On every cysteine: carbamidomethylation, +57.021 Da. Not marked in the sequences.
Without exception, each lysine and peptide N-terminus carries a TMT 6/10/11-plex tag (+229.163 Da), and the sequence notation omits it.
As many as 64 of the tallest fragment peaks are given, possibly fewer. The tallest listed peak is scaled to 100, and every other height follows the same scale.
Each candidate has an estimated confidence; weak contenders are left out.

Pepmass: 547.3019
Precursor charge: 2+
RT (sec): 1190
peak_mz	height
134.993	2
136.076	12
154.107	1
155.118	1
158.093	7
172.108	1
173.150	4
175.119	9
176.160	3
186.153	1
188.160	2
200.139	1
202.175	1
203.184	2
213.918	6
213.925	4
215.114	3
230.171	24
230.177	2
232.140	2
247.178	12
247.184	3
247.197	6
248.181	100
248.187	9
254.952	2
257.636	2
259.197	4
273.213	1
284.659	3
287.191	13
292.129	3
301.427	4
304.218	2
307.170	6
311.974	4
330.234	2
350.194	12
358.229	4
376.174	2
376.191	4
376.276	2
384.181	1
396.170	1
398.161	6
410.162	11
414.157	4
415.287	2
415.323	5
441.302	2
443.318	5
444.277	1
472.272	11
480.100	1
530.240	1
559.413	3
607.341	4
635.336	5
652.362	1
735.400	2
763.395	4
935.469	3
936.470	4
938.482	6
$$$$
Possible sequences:
  GANYQVGR [very high]
Modified residues: only the fixed ones | Calculated monoisotopic mass: 1092.5879 Da | Explained intensity: 29% | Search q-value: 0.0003 | Observed mass: 1092.589 Da | Stretches of unproven order: none
Assigned peaks:
  136.076 imm. Y
  158.093 y1-NH3
  175.119 y1
  215.114 y2-NH3
  230.171 intact tag
  232.140 y2
  259.197 a1
  287.191 b1
  330.234 a2
  358.229 b2
  444.277 a3
  472.272 b3
  607.341 a4
  635.336 b4
  735.400 a5
  763.395 b5

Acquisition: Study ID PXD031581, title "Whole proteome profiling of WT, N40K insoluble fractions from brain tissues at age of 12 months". The biological material was derived from Mus musculus. Experimental condition: run type: fraction series; material: hippocampus; time: 12 months of age; extract: RIPA-insoluble fraction (8 M urea, 2% SDS); tmt mix: wild type and N40K transgenic; fraction: 34. Cleaved with trypsin. How were the spectra acquired? On Q Exactive HF, using HCD.